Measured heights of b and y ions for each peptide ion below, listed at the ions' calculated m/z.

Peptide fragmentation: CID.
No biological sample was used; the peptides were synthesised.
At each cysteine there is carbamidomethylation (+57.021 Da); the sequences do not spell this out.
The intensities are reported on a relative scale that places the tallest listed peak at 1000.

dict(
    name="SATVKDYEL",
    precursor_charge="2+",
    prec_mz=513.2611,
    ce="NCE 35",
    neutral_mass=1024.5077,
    mzs=[159.076, 244.147, 260.124, 261.145, 334.169, 359.193, 383.193, 383.703, 424.208, 434.227, 447.714, 469.745, 487.287, 539.235, 602.314, 667.330, 765.378, 766.398, 867.446, 894.420, 938.483],
    intensities=[54, 8, 56, 41, 1, 62, 8, 8, 14, 348, 244, 15, 26, 26, 22, 237, 129, 218, 390, 1000, 2],
    assignment=["b2", "b5^2", "b3", "y2", "y5^2", "b4", "b7^2", "y6^2", "y3", "y7^2", "b8^2", "y8^2", "b5", "y4", "b6", "y5", "b7", "y6", "y7", "b8", "y8"]
)

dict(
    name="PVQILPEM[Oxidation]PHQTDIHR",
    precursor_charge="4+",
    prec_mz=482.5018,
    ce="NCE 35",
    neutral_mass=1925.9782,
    mzs=[156.593, 175.119, 197.128, 213.135, 214.450, 257.137, 270.648, 312.178, 321.172, 325.187, 335.174, 384.186, 385.201, 425.262, 427.200, 438.271, 453.731, 459.551, 497.245, 502.257, 540.289, 551.355, 575.775, 577.626, 579.802, 584.963, 610.649, 640.296, 641.337, 648.408, 688.822, 694.356, 745.364, 751.869, 769.395, 777.451, 801.906, 808.411, 906.454, 915.470, 924.486, 1003.507],
    intensities=[3, 7, 25, 42, 4, 1, 2, 15, 1, 89, 11, 11, 3, 17, 2, 324, 47, 437, 43, 50, 2, 93, 45, 42, 2, 6, 5, 36, 10, 2, 1000, 5, 21, 83, 4, 6, 4, 1, 1, 1, 2, 4],
    assignment=["y2^2", "y1", "b2", "y3^2", "y5^3", "y6^3", "y4^2", "y2", "y5^2", "b3", "y8^3", "y9^3", "y6^2", "y3", "y10^3", "b4", "y7^2", "y11^3", "y12^3", "y8^2", "y4", "b5", "y9^2", "y14^3", "b10^2", "b15^3", "y15^3", "y10^2", "y5", "b6", "y11^2", "b12^2", "y12^2", "b13^2", "y6", "b7", "y13^2", "b14^2", "y7", "y15^2", "b8", "y8"]
)

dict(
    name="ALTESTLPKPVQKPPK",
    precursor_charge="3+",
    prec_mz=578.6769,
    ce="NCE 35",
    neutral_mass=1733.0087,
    mzs=[171.113, 185.128, 235.160, 244.166, 286.176, 299.190, 341.218, 397.250, 415.219, 461.298, 469.313, 471.269, 502.251, 509.824, 519.795, 569.329, 597.372, 603.298, 660.406, 696.440, 697.406, 716.383, 724.927, 745.932, 775.451, 793.493, 794.459, 813.435, 831.993, 921.588, 941.530, 1018.641, 1137.651, 1232.772, 1265.710],
    intensities=[1, 36, 2, 3, 29, 4, 15, 61, 9, 7, 9, 4, 15, 126, 1, 89, 10, 5, 230, 2, 5, 26, 165, 3, 1000, 32, 32, 2, 14, 1, 4, 3, 1, 1, 1],
    assignment=["y3^2", "b2", "y4^2", "y2", "b3", "y5^2", "y3", "y7^2", "b4", "y8^2", "y4", "b9^2", "b5", "y9^2", "b10^2", "b11^2", "y5", "b6", "y12^2", "y6", "b13^2", "b7", "y13^2", "b14^2", "y14^2", "y7", "b15^2", "b8", "y15^2", "y8", "b9", "y9", "b11", "y11", "b12"]
)

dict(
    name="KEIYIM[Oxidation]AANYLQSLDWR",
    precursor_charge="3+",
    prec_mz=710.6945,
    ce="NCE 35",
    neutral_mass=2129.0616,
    mzs=[258.145, 267.650, 295.158, 324.192, 361.198, 371.229, 397.709, 402.704, 433.228, 459.246, 468.747, 476.225, 525.768, 534.292, 540.777, 589.309, 597.799, 607.300, 633.317, 647.376, 663.842, 668.836, 676.341, 727.871, 742.354, 771.387, 794.412, 798.896, 804.400, 827.929, 865.449, 880.427, 885.443, 917.484, 936.486, 978.482, 1001.491, 1050.529, 1080.547, 1194.590, 1213.592, 1265.627, 1326.676, 1336.664, 1454.735],
    intensities=[23, 8, 11, 6, 446, 51, 52, 67, 36, 120, 38, 522, 98, 118, 62, 333, 79, 869, 40, 208, 308, 95, 831, 223, 117, 372, 127, 72, 1000, 242, 107, 89, 601, 326, 141, 183, 134, 129, 91, 106, 190, 10, 81, 6, 3],
    assignment=["b2", "b4^2", "y4^2", "b5^2", "y2", "b3", "b6^2", "y6^2", "b7^2", "y7^2", "b8^2", "y3", "b9^2", "b4", "y8^2", "y4", "y9^2", "b10^2", "y10^2", "b5", "b11^2", "y11^2", "y5", "b12^2", "y12^2", "b13^2", "b6", "y13^2", "y6", "b14^2", "b7", "y14^2", "b15^2", "y7", "b8", "b16^2", "y16^2", "b9", "y8", "y9", "b10", "y10", "b11", "y11", "b12"]
)

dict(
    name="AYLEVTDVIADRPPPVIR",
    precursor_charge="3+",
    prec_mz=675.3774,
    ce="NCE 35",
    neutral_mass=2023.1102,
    mzs=[235.108, 242.666, 288.203, 291.192, 339.719, 348.192, 387.271, 417.769, 475.283, 477.234, 484.324, 510.801, 567.343, 576.303, 581.377, 616.877, 678.430, 722.378, 724.915, 774.449, 792.377, 819.430, 834.531, 838.970, 891.446, 895.512, 925.507, 949.558, 977.044, 1004.530, 1020.595, 1075.567, 1133.679, 1190.594, 1232.747, 1346.695, 1347.774],
    intensities=[80, 1, 3, 2, 22, 58, 3, 43, 30, 63, 10, 76, 64, 80, 11, 73, 4, 8, 332, 318, 9, 7, 7, 775, 28, 1000, 7, 4, 10, 26, 3, 8, 1, 3, 1, 7, 5],
    assignment=["b2", "y4^2", "y2", "y5^2", "y6^2", "b3", "y3", "y7^2", "y8^2", "b4", "y4", "y9^2", "y10^2", "b5", "y5", "y11^2", "y6", "b13^2", "y13^2", "y14^2", "b7", "b15^2", "y7", "y15^2", "b8", "y16^2", "b17^2", "y8", "y17^2", "b9", "y9", "b10", "y10", "b11", "y11", "b12", "y12"]
)

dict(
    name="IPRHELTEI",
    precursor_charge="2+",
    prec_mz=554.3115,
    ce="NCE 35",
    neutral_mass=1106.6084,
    mzs=[211.144, 261.145, 317.177, 362.192, 367.245, 371.193, 373.719, 424.243, 449.243, 475.276, 488.764, 497.769, 504.304, 604.319, 633.347, 741.378, 746.431, 847.478, 897.479, 976.521, 994.532],
    intensities=[21, 18, 23, 43, 31, 16, 49, 117, 27, 113, 1000, 302, 71, 9, 85, 34, 151, 109, 33, 51, 22],
    assignment=["b2", "y2", "b5^2", "y3", "b3", "y6^2", "b6^2", "b7^2", "y7^2", "y4", "b8^2", "y8^2", "b4", "y5", "b5", "y6", "b6", "b7", "y7", "b8", "y8"]
)